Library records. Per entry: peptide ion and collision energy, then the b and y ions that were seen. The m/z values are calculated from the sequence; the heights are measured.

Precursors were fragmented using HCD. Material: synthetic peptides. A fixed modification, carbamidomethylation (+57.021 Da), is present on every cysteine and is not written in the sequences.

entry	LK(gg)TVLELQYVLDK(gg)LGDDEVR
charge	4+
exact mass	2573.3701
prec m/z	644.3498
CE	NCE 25
peak_mz	norm. int.	annotation
175.1190	4	y1
274.1874	4	y2
335.2183	2	b5²⁺
345.6563	2	y6²⁺
356.2292	5	b2
399.7396	15	b6²⁺
402.1983	3	y7²⁺
403.2299	3	y3
456.2816	20	b7²⁺
457.2769	4	b3
512.5948	6	y12³⁺
518.2569	7	y4
520.3110	12	b8²⁺
523.2673	8	y8²⁺
555.2811	5	y13³⁺
556.3453	11	b4
580.7808	16	y9²⁺
592.9757	6	y14³⁺
601.8426	14	b9²⁺
633.2839	8	y5
637.3228	55	y10²⁺
651.3768	6	b10²⁺
669.4294	19	b5
686.8570	51	y11²⁺
690.3053	46	y6
740.3900	1	y18³⁺
768.3887	100	y12²⁺
798.4720	86	b6
803.3893	15	y7
832.4179	35	y13²⁺
886.5013	5	b13²⁺
888.9600	11	y14²⁺
911.5560	22	b7
953.4813	5	y15²⁺
1039.6146	20	b8
1045.5272	3	y8
1160.5542	6	y9
1202.6780	2	b9
1273.6383	5	y10
1301.7463	2	b10

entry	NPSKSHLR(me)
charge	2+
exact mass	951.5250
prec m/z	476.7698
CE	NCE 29
peak_mz	norm. int.	annotation
189.1346	18	y1
212.1030	18	b2
299.1350	3	b3
302.2187	8	y2
327.7059	4	y5²⁺
371.2219	26	y6²⁺
419.7483	100	y7²⁺
439.2776	14	y3
526.3096	59	y4
654.4045	27	y5
741.4366	31	y6
838.4894	4	y7

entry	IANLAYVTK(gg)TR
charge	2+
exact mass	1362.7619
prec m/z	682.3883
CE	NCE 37
peak_mz	norm. int.	annotation
175.1190	13	y1
185.1284	25	b2
276.1666	6	y2
299.1714	68	b3
412.2554	4	b4
483.2926	2	b5
518.3045	9	y3
619.3522	31	y4
718.4206	46	y5
881.4839	100	y6
952.5211	92	y7
1065.6051	18	y8
1179.6481	13	y9
1250.6852	6	y10